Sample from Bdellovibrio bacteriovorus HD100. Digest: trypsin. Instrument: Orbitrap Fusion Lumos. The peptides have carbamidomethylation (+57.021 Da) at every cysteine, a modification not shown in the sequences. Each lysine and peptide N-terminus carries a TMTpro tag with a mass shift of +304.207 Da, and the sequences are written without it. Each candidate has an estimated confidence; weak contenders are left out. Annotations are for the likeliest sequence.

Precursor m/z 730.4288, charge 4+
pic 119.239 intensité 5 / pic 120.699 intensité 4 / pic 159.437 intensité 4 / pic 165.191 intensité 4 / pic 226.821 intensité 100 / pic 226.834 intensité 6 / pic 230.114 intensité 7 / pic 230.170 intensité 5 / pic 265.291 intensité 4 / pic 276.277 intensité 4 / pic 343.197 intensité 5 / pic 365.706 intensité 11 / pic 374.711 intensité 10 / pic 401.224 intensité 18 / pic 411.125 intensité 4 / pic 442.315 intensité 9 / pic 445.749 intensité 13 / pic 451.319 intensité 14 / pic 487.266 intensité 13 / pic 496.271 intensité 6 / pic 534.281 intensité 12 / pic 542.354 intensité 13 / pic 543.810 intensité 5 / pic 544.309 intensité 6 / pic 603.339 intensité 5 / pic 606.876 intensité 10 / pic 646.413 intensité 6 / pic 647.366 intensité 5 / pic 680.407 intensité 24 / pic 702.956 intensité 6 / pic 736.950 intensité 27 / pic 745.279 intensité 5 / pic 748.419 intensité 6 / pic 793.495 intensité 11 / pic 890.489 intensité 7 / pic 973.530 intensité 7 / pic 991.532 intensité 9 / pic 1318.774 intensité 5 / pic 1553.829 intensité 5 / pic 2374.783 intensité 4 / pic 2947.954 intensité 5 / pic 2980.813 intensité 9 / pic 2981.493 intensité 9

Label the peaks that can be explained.
mz,ion
451.319,y1 +K
442.315,y2(2+) +K
542.354,y4(2+) +AE
606.876,y5(2+) +E
680.407,y6(2+) +F
736.950,y7(2+) +I
793.495,y8(2+) +I
534.281,b2 +ND
647.366,b3 +I
748.419,b4 +T
890.489,b6 +AA
991.532,b7 +T
973.530,b7-18
343.197,int(LTQ)

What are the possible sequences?
NDITAATLTQIIFEAEKK 99%

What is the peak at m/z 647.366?
The peak at m/z 647.366 is b3: the first 3 residues (NDI), charge 1+.

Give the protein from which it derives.
Putative regulator for granula-associated protein (Bd0223, Q6MR75), residues 60 to 77.